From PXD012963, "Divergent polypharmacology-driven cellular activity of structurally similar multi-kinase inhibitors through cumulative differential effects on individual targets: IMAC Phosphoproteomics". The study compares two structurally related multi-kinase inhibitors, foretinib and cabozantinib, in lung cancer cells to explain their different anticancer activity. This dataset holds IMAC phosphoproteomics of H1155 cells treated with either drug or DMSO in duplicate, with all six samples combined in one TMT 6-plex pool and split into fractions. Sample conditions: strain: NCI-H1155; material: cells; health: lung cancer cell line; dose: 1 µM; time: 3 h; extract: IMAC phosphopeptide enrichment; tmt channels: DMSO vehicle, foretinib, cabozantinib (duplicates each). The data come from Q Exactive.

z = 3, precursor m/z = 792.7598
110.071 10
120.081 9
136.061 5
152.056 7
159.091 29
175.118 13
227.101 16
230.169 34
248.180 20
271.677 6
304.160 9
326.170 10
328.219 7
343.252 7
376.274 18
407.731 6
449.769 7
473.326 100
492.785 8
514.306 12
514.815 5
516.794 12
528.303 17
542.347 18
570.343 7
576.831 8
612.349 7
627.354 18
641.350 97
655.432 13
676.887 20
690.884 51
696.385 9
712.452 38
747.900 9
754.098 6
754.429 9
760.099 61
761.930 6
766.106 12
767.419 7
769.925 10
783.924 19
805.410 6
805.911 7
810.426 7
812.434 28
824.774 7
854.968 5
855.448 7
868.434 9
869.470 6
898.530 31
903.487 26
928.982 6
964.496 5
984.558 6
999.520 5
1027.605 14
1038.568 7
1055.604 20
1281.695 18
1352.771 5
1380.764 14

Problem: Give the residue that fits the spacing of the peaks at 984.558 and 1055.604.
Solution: The difference is 71.046, which corresponds to alanine (A), residue mass 71.037.

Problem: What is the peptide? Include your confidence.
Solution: (tmt)-ERIGELGAPEVWGLS(ph)PK(tmt)
Confidence: 99%
Other candidates: nothing close

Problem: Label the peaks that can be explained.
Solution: W immonium at 159.091 | internal-PE at 227.101 | intact tag at 230.169 | y3-H3PO4++ at 271.677 | internal-PEV at 326.170 | y4-H3PO4++ at 328.219 | y1 at 376.274 | b5++ at 407.731 | y6-H3PO4++ at 449.769 | y2 at 473.326 | b7++ at 492.785 | b8++ at 528.303 | y3-H3PO4 at 542.347 | b9++ at 576.831 | y9-H3PO4++ at 612.349 | b10++ at 641.350 | y4-H3PO4 at 655.432 | b11++ at 690.884 | y5-H3PO4 at 712.452 | precursor-H3PO4+++ at 760.099 | b12++ at 783.924 | y5 at 810.426 | b13++ at 812.434 | y6-H3PO4 at 898.530 | b15-H3PO4++ at 903.487 | b7 at 984.558 | a8 at 1027.605 | b8-NH3 at 1038.568 | b8 at 1055.604 | b10 at 1281.695 | a11 at 1352.771 | b11 at 1380.764

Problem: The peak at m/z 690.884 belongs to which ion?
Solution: Ion b11++ is the peak at m/z 690.884: the first 11 residues (ERIGELGAPEV), charge 2+.

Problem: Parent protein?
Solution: NF-kappa-B-activating protein (NKAP, Q8N5F7), residues 135 to 151.